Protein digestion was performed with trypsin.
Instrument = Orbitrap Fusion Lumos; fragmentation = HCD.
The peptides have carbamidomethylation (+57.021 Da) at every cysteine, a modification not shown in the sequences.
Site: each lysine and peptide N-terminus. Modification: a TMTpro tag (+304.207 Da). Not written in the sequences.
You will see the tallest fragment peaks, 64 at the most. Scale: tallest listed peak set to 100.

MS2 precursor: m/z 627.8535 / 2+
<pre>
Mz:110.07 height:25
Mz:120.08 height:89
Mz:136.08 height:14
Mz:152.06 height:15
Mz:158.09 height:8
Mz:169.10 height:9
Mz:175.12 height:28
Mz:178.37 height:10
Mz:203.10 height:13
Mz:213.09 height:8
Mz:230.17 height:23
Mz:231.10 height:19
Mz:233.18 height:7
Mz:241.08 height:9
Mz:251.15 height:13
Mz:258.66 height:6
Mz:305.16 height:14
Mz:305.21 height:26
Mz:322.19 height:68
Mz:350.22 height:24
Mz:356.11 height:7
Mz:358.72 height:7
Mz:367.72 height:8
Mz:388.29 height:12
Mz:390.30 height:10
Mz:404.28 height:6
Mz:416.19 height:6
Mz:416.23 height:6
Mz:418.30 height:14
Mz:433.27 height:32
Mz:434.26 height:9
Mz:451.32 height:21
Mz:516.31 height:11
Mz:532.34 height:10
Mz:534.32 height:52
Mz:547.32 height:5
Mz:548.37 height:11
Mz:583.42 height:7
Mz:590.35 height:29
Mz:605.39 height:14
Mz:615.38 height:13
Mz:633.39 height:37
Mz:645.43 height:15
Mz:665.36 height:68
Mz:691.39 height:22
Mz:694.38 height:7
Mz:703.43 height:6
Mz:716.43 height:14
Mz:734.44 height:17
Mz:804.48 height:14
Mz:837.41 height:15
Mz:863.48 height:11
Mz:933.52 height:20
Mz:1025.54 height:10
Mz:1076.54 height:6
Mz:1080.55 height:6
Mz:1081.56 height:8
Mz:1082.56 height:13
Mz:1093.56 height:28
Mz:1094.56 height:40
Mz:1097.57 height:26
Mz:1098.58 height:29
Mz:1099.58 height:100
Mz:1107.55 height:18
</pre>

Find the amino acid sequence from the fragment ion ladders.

In neutral form, the 2+ precursor at m/z 627.8535 has a mass of 1253.692 Da.

y fragments, read from the C-terminus, starting with one water and one proton (19.018):
y1 175.12: +156.10 = R
y2 322.19: +147.07 = F
y ion 665.36: +343.17 = a gap that this step does not resolve
y ion 837.41: +172.05 = possibly D + G (order not shown)
The last y ion falls 417.29 short of MH+, which corresponds to L/I with the terminal +304.21

The b series goes from the N-terminus, and its starting value is a proton (1.007):
b1 418.30: +417.29 = L/I with the terminal +304.21
b3 590.35: +172.05 = possibly D + G (order not shown)
b4 691.39: +101.04 = T
b5 804.48: +113.09 = L/I
b6 933.52: +129.04 = E
MH+ - H2O - last b ion: 303.17 = possibly F + R (order not shown)

Putting the steps together: L{172.05}TLEFR. This is not a full sequence. L = Leu or Ile.

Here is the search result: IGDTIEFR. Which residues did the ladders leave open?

172.05 = GD (calculated 172.048)
Whole peptide: calculated 1253.694 Da, measured 1253.692.

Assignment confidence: near certain, 99%
Annotated peaks: 120.08 imm(F), 322.19 y2, 665.36 y5, 590.35 b3, 175.12 y1, 305.21 tag ion, 691.39 b4, 933.52 b6, 837.41 y7, 418.30 b1, 804.48 b5, 305.16 y2-NH3, 390.30 a1, 158.09 y1-NH3